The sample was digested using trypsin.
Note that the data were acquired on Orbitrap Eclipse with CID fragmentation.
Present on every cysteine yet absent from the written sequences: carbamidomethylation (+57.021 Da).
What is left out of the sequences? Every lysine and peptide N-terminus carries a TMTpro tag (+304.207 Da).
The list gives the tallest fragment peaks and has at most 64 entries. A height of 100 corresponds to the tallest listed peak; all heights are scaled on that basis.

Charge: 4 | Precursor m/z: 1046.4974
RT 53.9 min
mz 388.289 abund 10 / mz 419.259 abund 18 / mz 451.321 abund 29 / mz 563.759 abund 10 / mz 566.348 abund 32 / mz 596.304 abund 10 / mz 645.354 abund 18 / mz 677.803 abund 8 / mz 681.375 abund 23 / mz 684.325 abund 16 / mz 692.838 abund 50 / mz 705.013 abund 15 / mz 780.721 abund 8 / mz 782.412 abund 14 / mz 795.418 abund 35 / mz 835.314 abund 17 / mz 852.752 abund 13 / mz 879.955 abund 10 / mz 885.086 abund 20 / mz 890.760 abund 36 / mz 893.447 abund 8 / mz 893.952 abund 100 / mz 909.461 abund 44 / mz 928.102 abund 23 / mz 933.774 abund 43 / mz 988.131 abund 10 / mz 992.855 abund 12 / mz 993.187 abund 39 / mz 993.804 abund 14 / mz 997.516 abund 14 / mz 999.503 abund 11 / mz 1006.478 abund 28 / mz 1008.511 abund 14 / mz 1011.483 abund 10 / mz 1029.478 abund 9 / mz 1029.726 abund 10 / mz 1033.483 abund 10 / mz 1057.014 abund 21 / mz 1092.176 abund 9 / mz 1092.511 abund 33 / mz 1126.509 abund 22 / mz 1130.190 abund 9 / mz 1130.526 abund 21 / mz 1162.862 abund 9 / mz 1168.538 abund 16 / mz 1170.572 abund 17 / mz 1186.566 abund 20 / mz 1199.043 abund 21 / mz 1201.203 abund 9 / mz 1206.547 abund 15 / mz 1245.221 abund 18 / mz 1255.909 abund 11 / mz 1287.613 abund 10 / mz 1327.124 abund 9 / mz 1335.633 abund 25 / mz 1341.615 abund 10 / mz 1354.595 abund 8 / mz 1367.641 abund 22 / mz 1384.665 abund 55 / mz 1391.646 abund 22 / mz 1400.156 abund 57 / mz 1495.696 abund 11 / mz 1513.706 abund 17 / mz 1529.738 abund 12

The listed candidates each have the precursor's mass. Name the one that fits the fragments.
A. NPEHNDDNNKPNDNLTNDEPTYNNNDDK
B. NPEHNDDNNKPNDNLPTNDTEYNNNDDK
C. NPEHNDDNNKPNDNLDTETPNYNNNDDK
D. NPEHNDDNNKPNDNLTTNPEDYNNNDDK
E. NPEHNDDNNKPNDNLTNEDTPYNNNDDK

Choice A, NPEHNDDNNKPNDNLTNDEPTYNNNDDK.

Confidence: almost certain, 99%
Marked peaks:
  893.95 b10++
  1400.16 b19++
  1384.67 y9
  692.84 y9++
  909.46 y5
  933.77 b19+++
  890.76 b18+++
  795.42 y4
  1092.51 b23+++ 13C
  566.35 y2
  451.32 y1
  1006.48 y6-NH3
  1335.63 b18++
  681.38 y3
  1126.51 b7
  1391.65 b19-NH3++
  1367.64 y9-NH3
  1057.01 b13++
  1199.04 y18++
  1130.53 b24+++ 13C
  1186.57 y7
  419.26 b1
  645.35 b3
  1513.71 y10
  1170.57 b15++
  684.33 y9-NH3++
  705.01 b13+++
  1206.55 b26+++
  782.41 b4
  1495.70 y10-H2O
  999.50 b12++
  596.30 b10+++
  1287.61 y8
  563.76 b7++
  1011.48 b6
  1327.12 b18-NH3++
  1130.19 b24+++
  1092.18 b23+++
  1354.60 b9
  780.72 b15+++
  677.80 b9++